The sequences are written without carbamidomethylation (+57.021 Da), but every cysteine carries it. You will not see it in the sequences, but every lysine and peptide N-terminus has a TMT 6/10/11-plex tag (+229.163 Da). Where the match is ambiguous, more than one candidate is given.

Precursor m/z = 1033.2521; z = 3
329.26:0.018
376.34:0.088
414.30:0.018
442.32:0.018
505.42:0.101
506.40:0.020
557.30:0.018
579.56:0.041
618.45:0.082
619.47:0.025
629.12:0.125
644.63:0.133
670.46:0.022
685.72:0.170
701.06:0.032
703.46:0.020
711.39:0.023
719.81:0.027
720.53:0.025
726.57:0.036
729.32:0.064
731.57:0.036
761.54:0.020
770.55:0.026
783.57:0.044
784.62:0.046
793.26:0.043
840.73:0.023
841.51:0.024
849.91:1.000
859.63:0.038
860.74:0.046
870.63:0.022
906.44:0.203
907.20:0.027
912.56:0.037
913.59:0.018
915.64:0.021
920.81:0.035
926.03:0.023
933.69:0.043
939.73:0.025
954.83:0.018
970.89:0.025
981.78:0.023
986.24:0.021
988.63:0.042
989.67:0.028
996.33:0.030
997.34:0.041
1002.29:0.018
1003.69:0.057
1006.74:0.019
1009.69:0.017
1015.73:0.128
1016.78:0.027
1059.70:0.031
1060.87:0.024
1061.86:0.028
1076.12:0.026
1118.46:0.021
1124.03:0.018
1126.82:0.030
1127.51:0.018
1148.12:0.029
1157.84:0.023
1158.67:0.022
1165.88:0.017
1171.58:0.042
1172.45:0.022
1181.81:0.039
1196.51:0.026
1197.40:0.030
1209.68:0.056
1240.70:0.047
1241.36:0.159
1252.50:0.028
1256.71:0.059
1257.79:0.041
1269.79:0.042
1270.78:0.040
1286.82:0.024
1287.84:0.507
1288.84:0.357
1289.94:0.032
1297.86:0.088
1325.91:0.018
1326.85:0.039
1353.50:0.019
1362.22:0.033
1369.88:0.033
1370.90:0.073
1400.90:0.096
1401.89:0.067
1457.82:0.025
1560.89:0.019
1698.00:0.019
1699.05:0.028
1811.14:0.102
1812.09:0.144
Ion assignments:
ion	m/z
y1+	376.34
y2+	505.42
y3+	618.45
y4+	731.57
y5+	859.63
y6+	988.63
y7+	1059.70
y9+	1287.84
y9++	644.63
y10+	1400.90
y10++	701.06
b5+	726.57
b9+	1157.84
b10+	1256.71
b10++	629.12
b11+	1369.88
b11++	685.72
b14+	1698.00
b14++	849.91
b15+	1811.14
b15++	906.44
y9-H2O+	1269.79
y2+ isotope	506.40
y3+ isotope	619.47
y6+ isotope	989.67
y7+ isotope	1060.87
b10+ isotope	1257.79
y9+ isotope	1288.84
y10+ isotope	1401.89
Likeliest peptide: VLQGVNGEMVLSQLLPMAEQLLEK
Match probability: 0.99
Mods: only the fixed ones
Formula: C132[13C]8H239N31[15N]2O40S2
Theoretical neutral mass: 3096.7333 Da
Matched intensity: 59%
Backbone bonds with an ion: 13 of 23
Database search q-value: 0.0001
Source protein: HEAT repeat-containing protein 1 (HEATR1, Q9H583)
Measured neutral mass: 3096.734 Da

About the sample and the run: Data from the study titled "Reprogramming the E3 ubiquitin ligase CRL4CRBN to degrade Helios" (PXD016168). Source organism: Homo sapiens. Conditions of this sample: run type: fraction series; strain: Jurkat; material: cells; health: T-cell acute lymphoblastic leukemia cell line; time: 4 hours; tmt channels: vehicle (DMSO) x3, ALV1 1 µM, ALV2 1 µM; fraction: 17. Protease for the digest: trypsin. Instrument used: Orbitrap Fusion Lumos. Fragmentation used: CID. MS2 resolution: low (0.5 m/z tolerance).